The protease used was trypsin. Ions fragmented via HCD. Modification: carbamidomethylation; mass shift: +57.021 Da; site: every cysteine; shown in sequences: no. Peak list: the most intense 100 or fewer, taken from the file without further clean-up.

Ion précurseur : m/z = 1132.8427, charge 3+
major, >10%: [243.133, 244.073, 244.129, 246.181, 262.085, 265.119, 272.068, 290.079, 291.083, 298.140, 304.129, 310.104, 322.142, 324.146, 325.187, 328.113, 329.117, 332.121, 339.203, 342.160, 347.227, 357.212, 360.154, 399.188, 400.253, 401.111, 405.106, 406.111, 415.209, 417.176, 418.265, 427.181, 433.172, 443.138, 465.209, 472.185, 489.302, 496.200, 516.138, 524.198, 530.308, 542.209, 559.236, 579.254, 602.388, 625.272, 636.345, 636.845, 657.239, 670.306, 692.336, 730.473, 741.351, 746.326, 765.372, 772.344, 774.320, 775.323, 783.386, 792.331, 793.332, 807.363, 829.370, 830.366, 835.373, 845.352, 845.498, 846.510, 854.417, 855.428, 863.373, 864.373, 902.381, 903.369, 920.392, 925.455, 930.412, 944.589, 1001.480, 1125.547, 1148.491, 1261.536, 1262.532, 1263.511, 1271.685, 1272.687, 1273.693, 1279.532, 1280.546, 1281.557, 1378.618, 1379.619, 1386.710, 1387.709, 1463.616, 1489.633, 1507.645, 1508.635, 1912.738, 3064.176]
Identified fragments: 246.181 is y2, 347.227 is y3, 418.265 is y4, 489.302 is y5, 602.388 is y6, 730.473 is y7, 845.498 is y8, 944.589 is y9, 530.308 is y10++, 1271.685 is y12, 636.345 is y12++, 1386.710 is y13, 792.331 is b7, 863.373 is b8, 920.392 is b9, 1279.532 is b12, 1378.618 is b13, 1507.645 is b14, 400.253 is y4-H2O, 332.121 is b3-H2O, 433.172 is b4-H2O, 774.320 is b7-H2O, 845.352 is b8-H2O, 902.381 is b9-H2O, 1261.536 is b12-H2O, 1489.633 is b14-H2O, 322.142 is a3, 835.373 is a8, 244.129 is int. AAT, 328.113 is int. DPD, 357.212 is int. DKL, 360.154 is int. PFD, 405.106 is int. CED, 417.176 is int. GPFD, 427.181 is int. DVDP, 443.138 is int. DPDD, 542.209 is int. PDDVD, 670.306 is int. PDDVDK, 329.117 is int. DPD isotope, 406.111 is int. CED isotope, 636.845 is y12++ isotope, 775.323 is b7-H2O isotope, 793.332 is b7 isotope, 864.373 is b8 isotope, 1262.532 is b12-H2O isotope, 1272.687 is y12 isotope, 1273.693 is y12 2nd isotope, 1280.546 is b12 isotope, 1281.557 is b12 2nd isotope, 1379.619 is b13 isotope, 1387.709 is y13 isotope, 1508.635 is b14 isotope
Top hit: EGYTGFHAGPFDVECEDVDPDDVDKLAATVK
Match confidence: 0.99
Lower-ranked matches: none in contention
Formula: C148H218N36O54S | Precursor error: -2.3 ppm | Intensity explained: 62% | Cleavages seen: 17 of 30 | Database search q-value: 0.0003 | Observed mass: 3395.506 Da | Stretches of unproven order: E1-H7, P10-D12, C15-V18, P20-D21, V30-K31